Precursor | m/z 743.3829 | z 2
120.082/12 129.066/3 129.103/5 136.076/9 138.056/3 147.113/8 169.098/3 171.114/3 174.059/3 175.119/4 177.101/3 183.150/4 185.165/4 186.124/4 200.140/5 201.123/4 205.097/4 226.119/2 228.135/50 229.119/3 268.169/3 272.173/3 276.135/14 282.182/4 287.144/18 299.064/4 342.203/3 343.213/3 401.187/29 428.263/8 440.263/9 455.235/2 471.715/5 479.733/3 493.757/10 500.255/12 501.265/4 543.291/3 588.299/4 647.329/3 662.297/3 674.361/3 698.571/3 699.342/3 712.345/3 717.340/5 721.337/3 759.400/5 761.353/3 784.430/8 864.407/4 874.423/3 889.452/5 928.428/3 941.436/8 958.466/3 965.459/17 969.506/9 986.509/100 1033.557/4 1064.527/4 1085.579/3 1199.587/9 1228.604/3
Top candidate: [Acetyl]-MLNVPSQSFPAPR - 99%
Error: +4.5 ppm
Share of listed intensity explained: 56%
Backbone bonds with an ion: 10 of 12
Protein match: Cytochrome b5 reductase 4 (CYB5R4, Q7L1T6)
Protein positions: 1-13
Protein's organism: Homo sapiens
Observed mass: 1484.751 Da
Residues whose order the peaks leave open: S6-Q7, S8-F9
Peak labels:
175.119	y1
272.173	y2
343.213	y3
440.263	y4
674.361	y6
889.452	y8
986.509	y9
493.757	y9²⁺
1085.579	y10
543.291	y10²⁺
174.059	b1
287.144	b2
401.187	b3
500.255	b4
169.098	int PA
200.140	int LN-CO
228.135	int LN
120.082	Imm-F

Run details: Species: Homo sapiens. Conditions of this sample: material: colorectal tissue, microdissected cells (FFPE); clinical group: adenoma. Digestion of the proteins employed trypsin. Fragmented using HCD.